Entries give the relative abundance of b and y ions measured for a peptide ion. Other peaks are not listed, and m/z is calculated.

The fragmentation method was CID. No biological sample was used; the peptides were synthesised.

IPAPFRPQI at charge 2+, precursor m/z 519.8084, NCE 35
211.144 9 b2+
257.161 1 y4++
260.160 1 y2+
282.181 10 b3+
330.695 1 y5++
341.705 1 b6++
357.213 2 y3+
379.221 32 y6++
379.234 32 b4+
390.232 1 b7++
414.740 15 y7++
454.261 8 b8++
463.266 100 y8++
513.314 1 y4+
526.302 1 b5+
660.383 4 y5+
682.404 2 b6+
757.436 48 y6+
779.456 1 b7+
828.473 22 y7+
907.515 1 b8+
925.525 4 y8+

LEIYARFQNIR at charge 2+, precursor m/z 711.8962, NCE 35
243.134 8 b2+
288.203 2 y2+
339.190 1 y5++
356.218 3 b3+
402.246 2 y3+
417.241 1 y6++
447.248 1 b7++
452.759 2 y7++
511.277 1 b8++
519.281 1 b4+
530.305 4 y4+
534.291 3 y8++
568.298 2 b9++
590.833 100 y9++
624.840 1 b10++
655.354 1 y10++
677.373 15 y5+
746.420 5 b6+
833.474 1 y6+
893.488 4 b7+
904.511 1 y7+
1021.547 4 b8+
1067.574 1 y8+
1135.589 8 b9+
1180.659 1 y9+
1248.674 8 b10+

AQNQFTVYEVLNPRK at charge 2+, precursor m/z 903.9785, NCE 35
303.214 2 y2+
314.146 1 b3+
400.267 35 y3+
428.256 1 y7++
442.204 5 b4+
514.310 51 y4+
559.322 1 y9++
589.273 9 b5+
627.394 38 y5+
683.380 9 y11++
690.321 9 b6+
726.462 41 y6+
747.409 16 y12++
789.389 13 b7+
804.431 61 y13++
830.926 11 b14++
855.505 46 y7+
868.460 37 y14++
952.452 9 b8+
1018.568 100 y8+
1081.495 9 b9+
1117.636 32 y9+
1180.563 13 b10+
1218.684 58 y10+
1293.647 15 b11+
1365.753 31 y11+
1407.690 15 b12+
1493.811 5 y12+
1504.743 1 b13+
1607.854 7 y13+
1660.844 4 b14+

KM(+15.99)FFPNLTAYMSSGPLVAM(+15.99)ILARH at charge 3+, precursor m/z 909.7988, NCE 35
276.138 2 b2+
305.195 1 y5++
312.178 5 y2+
334.167 1 b5++
383.215 12 y3+
391.189 2 b6++
414.231 4 y7++
423.206 3 b3+
447.731 1 b7++
496.299 14 y4+
498.255 4 b8++
520.308 3 y9++
533.773 4 b9++
568.834 15 y10++
570.274 14 b4+
597.345 14 y11++
609.383 12 y5+
615.305 7 b10++
667.327 7 b5+
680.825 8 b11++
684.377 9 y13++
724.341 9 b12++
749.897 12 y14++
756.419 13 y6+
781.370 11 b6+
796.368 15 b14++
827.456 47 y7+
831.429 19 y15++
844.894 25 b15++
866.947 55 y16++
894.454 43 b7+
901.436 7 b16++
917.471 17 y17++
926.524 16 y8+
974.013 6 y18++
986.489 10 b18++
995.502 9 b8+
1031.035 9 y19++
1039.608 5 y9+
1060.007 5 b19++
1066.539 14 b9+
1079.561 100 y20++
1116.549 12 b20++
1136.661 31 y10+
1153.095 15 y21++
1173.091 5 b21++
1193.682 18 y11+
1208.609 6 b22++
1226.629 34 y22++
1229.602 12 b10+
1280.714 10 y12+
1286.660 62 b23++
1300.147 45 y23++
1360.643 11 b11+
1367.746 11 y13+
1447.675 3 b12+
1498.787 4 y14+
1534.707 5 b13+
1591.728 9 b14+
1661.850 3 y15+
1688.781 1 b15+
1801.865 1 b16+
1833.935 1 y17+
1900.934 1 b17+
1971.971 1 b18+

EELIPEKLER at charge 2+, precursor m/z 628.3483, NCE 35
175.119 1 y1+
259.092 12 b2+
304.162 1 y2+
372.177 26 b3+
386.222 20 y6++
417.246 3 y3+
420.229 1 b7++
442.764 6 y7++
476.771 1 b8++
485.261 7 b4+
499.306 15 y8++
541.292 1 b9++
545.341 8 y4+
563.827 6 y9++
582.313 1 b5+
674.383 3 y5+
711.356 1 b6+
771.436 100 y6+
839.451 1 b7+
884.520 11 y7+
952.535 1 b8+
997.604 5 y8+
1081.578 2 b9+
1126.647 1 y9+

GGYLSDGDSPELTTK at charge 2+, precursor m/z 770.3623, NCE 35
248.160 5 y2+
278.114 14 b3+
349.208 20 y3+
388.213 1 y7++
391.198 15 b4+
462.292 13 y4+
474.238 1 y9++
478.230 12 b5+
531.751 1 y10++
575.267 12 y11++
591.335 2 y5+
593.257 16 b6+
631.809 22 y12++
650.278 6 b7+
688.388 47 y6+
713.341 12 y13++
741.852 19 y14++
775.420 9 y7+
852.337 22 b9+
890.447 18 y8+
947.468 57 y9+
949.390 2 b10+
1062.495 55 y10+
1078.432 6 b11+
1149.527 100 y11+
1191.516 25 b12+
1262.611 9 y12+
1292.564 18 b13+
1393.612 5 b14+

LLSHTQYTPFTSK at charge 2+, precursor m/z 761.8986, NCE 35
227.175 1 b2+
234.145 4 y2+
314.207 1 b3+
335.193 7 y3+
422.216 1 y7++
422.222 1 b7++
451.266 7 b4+
482.261 3 y4+
486.245 1 y8++
521.272 1 b9++
536.769 1 y9++
552.314 13 b5+
579.314 64 y5+
594.806 2 b10++
605.299 43 y10++
645.330 3 b11++
648.815 100 y11++
680.361 44 y6+
680.373 44 b6+
688.846 2 b12++
705.357 12 y12++
843.425 51 y7+
843.436 51 b7+
944.484 35 b8+
971.483 37 y8+
1041.536 1 b9+
1072.531 63 y9+
1188.605 10 b10+
1209.590 6 y10+
1289.652 7 b11+
1296.622 14 y11+
1376.684 4 b12+
1409.706 1 y12+

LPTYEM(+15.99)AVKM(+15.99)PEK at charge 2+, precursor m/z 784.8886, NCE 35
276.155 4 y2+
312.192 5 b3+
373.208 50 y3+
374.207 9 y6++
475.255 6 b4+
483.243 3 y8++
520.244 36 y4+
525.270 3 b9++
547.765 3 y9++
598.788 7 b10++
604.298 20 b5+
629.296 25 y10++
648.339 65 y5+
679.820 71 y11++
711.836 45 b12++
728.347 100 y12++
747.407 21 y6+
751.333 15 b6+
818.444 20 y7+
822.370 12 b7+
921.439 47 b8+
965.479 24 y8+
1049.534 36 b9+
1094.522 20 y9+
1196.569 43 b10+
1257.585 13 y10+
1293.622 1 b11+
1358.633 27 y11+
1422.664 10 b12+
1455.686 1 y12+

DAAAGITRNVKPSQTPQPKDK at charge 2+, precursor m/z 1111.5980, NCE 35
329.146 1 b4+
386.167 1 b5+
390.235 1 y3+
485.259 1 b10++
487.287 8 y4+
499.251 1 b6+
549.307 1 b11++
563.299 1 y10++
600.299 1 b7+
615.346 1 y5+
627.346 1 y11++
641.349 1 b13++
705.378 1 b14++
712.399 8 y6+
733.902 1 y13++
756.400 2 b8+
804.429 1 b16++
811.952 1 y14++
813.446 3 y7+
862.476 1 y15++
868.458 3 b17++
870.443 3 b9+
916.984 1 b18++
941.505 4 y8+
947.529 2 y17++
969.511 8 b10+
981.032 13 b19++
1018.566 1 y19++
1028.537 2 y9+
1038.545 100 b20++
1054.085 36 y20++
1097.606 25 b11+
1125.590 19 y10+
1194.659 1 b12+
1253.685 4 y11+
1281.691 1 b13+
1352.753 1 y12+
1409.750 5 b14+
1466.796 4 y13+
1510.797 7 b15+
1607.850 1 b16+
1622.897 1 y14+
1723.945 1 y15+
1735.909 6 b17+
1832.961 1 b18+
1837.029 1 y16+
1894.051 1 y17+
1961.056 1 b19+
1965.088 1 y18+

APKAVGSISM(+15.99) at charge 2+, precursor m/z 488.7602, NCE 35
166.053 33 y1+
169.097 4 b2+
253.085 96 y2+
297.192 11 b3+
306.179 1 b7++
362.721 1 b8++
366.169 23 y3+
368.229 20 b4+
404.715 3 y8++
406.237 3 b9++
453.201 45 y4+
453.242 45 y9++
467.298 97 b5+
510.223 54 y5+
524.319 15 b6+
609.291 20 y6+
611.351 24 b7+
680.328 18 y7+
724.435 100 b8+
808.423 13 y8+
811.467 55 b9+
905.476 1 y9+